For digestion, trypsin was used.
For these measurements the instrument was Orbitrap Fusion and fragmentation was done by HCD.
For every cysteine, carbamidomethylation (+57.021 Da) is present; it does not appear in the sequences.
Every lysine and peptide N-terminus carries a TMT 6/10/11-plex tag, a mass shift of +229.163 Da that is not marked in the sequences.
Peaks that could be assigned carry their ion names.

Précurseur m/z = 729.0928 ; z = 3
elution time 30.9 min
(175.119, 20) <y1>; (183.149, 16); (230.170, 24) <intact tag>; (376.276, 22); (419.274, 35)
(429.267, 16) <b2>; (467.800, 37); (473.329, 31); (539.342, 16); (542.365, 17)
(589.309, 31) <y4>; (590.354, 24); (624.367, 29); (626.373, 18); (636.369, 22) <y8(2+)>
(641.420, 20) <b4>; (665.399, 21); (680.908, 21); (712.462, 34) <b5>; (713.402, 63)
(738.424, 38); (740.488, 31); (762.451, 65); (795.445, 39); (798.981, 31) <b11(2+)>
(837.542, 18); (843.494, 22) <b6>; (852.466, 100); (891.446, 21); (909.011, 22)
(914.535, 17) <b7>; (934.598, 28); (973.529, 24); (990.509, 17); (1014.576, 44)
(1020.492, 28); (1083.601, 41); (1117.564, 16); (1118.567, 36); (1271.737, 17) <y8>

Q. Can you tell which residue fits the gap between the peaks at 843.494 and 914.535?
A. The spacing of 71.041 matches alanine (A), whose residue mass is 71.037.

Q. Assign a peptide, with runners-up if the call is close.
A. AQLVAMAPIKDEWVR, 99%

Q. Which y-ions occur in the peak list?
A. y1, y4 and y8.

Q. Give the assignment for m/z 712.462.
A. The peak at m/z 712.462 is the ion b5, which here means the first 5 residues (AQLVA), charge 1+.

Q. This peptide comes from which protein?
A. GPR1/FUN34/yaaH family protein (CHLRE_17g700750v5, A8IQG4), residues 24 to 38.